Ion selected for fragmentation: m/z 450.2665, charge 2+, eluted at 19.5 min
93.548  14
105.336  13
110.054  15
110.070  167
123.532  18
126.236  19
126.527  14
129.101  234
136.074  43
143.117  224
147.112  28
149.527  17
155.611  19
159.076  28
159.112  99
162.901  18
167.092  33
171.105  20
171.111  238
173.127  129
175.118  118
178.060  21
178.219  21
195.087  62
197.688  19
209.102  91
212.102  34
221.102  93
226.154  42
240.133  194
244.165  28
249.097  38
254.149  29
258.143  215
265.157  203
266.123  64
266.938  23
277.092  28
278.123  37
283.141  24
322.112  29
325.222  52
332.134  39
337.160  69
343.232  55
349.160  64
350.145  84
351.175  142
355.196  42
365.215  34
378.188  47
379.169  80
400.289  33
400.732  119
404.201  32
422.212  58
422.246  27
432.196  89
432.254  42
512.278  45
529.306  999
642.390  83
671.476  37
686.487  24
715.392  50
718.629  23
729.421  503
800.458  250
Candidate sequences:
* VASIPKER - 99%
Mods: none
Chemical formula: C39H70N12O12
Precursor error: -5.7 ppm
Source protein: starch synthase (Fjoh_0824, A5FLQ9)
Protein positions: 81-88
Organism: Flavobacterium johnsoniae
Labelled peaks: {"143.117": "a2", "159.076": "internal AS", "171.111": "b2", "175.118": "y1", "226.154": "internal PK", "240.133": "b3-H2O", "258.143": "b3", "265.157": "y4++", "355.196": "internal PKE", "365.215": "y6++", "400.732": "y7++", "432.254": "y3", "512.278": "y4-NH3", "529.306": "y4", "642.390": "y5", "729.421": "y6", "800.458": "y7"}

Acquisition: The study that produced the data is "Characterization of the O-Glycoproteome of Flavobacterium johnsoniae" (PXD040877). Sample species: Flavobacterium johnsoniae UW101. Recorded for this sample: strain: UW101; material: soluble fraction; extract: SDS-PAGE gel bands, trypsin digest. The protease here was trypsin. Analysis was carried out on Orbitrap Fusion Lumos.